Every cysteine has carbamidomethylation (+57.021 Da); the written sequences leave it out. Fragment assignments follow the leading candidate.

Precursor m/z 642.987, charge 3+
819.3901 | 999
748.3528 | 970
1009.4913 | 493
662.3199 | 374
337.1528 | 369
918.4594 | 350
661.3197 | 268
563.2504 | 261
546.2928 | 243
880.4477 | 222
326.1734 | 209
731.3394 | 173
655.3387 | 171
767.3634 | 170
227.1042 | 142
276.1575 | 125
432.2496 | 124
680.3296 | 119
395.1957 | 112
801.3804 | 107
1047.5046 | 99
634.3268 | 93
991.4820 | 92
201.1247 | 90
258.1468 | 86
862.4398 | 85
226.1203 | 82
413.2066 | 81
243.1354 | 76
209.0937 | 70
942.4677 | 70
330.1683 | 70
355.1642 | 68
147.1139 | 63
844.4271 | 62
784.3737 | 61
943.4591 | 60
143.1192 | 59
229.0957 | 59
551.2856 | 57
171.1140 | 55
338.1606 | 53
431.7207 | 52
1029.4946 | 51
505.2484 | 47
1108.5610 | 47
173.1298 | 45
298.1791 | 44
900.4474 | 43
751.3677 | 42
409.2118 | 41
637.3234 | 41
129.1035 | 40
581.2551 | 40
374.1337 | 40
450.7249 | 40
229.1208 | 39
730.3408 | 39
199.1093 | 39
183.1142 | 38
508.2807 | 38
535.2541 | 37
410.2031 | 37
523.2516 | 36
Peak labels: y1-H2O 129.1035, VA-CO internal 143.1192, y1 147.1139, VA internal 171.1140, SL-CO internal 173.1298, SL-H2O internal 183.1142, a2 199.1093, SL internal 201.1247, b2-H2O 209.0937, PQ internal 226.1203, b2 227.1042, EV internal 229.1208, LE internal 243.1354, y2-H2O 258.1468, y2 276.1575, PEV internal 326.1734, SLE internal 330.1683, b3-H2O 337.1528, b3 355.1642, SDNG internal 374.1337, y8(2+) 410.2031, PEVS internal 413.2066, y4 432.2496, y9-H2O(2+) 450.7249, y5 546.2928, PQPEV internal 551.2856, b5-H2O 563.2504, b5 581.2551, PEVSLE internal 655.3387, y6 661.3197, b6-H2O 662.3199, b6 680.3296, y7-H2O 730.3408, y7 748.3528, b7 767.3634, y8-H2O 801.3804, y8 819.3901, b8-H2O 862.4398, b8 880.4477, y9-H2O 900.4474, y9 918.4594, b9-H2O 991.4820, b9 1009.4913, y10-H2O 1029.4946, y10 1047.5046, b10 1108.5610
Possible identities: {"EPQPEVSLEVASDNGVEK": "near certain, 99%"}
Modified residues: none; Molecular formula: C81H131N21O33; Calculated monoisotopic mass: 1925.9218 Da; Bond coverage: 14 of 17; Species: Homo sapiens; Order not fixed by the main ion series: E1-P2, P4-E5, G15-V16

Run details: Source organism: Homo sapiens. Fragmented by HCD.